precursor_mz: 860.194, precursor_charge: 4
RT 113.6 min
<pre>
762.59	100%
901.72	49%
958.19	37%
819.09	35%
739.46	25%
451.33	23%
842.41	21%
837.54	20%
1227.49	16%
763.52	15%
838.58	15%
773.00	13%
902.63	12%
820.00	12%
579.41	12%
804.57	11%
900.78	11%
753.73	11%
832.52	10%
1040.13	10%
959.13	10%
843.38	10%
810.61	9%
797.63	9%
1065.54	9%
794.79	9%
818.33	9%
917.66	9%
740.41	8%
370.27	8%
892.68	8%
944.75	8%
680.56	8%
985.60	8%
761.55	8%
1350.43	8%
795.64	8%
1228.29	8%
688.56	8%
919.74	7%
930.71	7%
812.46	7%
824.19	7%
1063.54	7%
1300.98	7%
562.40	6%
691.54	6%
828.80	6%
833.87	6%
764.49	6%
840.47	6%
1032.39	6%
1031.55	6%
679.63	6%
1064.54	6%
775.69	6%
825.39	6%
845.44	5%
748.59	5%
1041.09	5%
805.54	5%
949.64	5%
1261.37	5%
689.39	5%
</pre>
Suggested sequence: [+304.2071]-SAVEILDDDNFLGAENAFNLFVC[+57.0215]QK[+304.2071]
How sure: 0.99
Competing matches: none found
Matched intensity: 55%; Bonds covered: 12 of 24; Protein match: DNA damage-binding protein 1 (DDB1, Q16531); Protein's organism: Homo sapiens; Order taken from the database: S1-E4, D7-F11, G13-A14, N16-A17, F18-L20, F21-V22
Fragment assignments: 370.27 -> y3++, 451.33 -> y1, 579.41 -> y2, 680.56 -> y8++, 691.54 -> b4, 739.46 -> y3, 740.41 -> y3 13C, 762.59 -> b11++, 773.00 -> y10++, 804.57 -> b5, 805.54 -> b5 13C, 819.09 -> b12++, 837.54 -> y11++, 892.68 -> y13-H2O++, 901.72 -> y13++, 917.66 -> b6, 958.19 -> y14++, 985.60 -> y5, 1040.13 -> b17++, 1227.49 -> b20++, 1261.37 -> y19++, 1350.43 -> b22++

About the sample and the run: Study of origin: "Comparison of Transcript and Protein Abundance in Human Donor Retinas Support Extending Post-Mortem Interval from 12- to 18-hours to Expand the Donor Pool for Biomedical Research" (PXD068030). The sample is from Homo sapiens. The sample: material: retina (macular punch inferior to fovea); mixed in multiplex: post-mortem interval 12 h and 18 h, 7 donors; fraction: high pH fraction 29% acetonitrile. Peptides were generated by digestion with trypsin. Instrument: Orbitrap Eclipse (fragmentation by CID). Fragment m/z values are accurate only to about 0.5.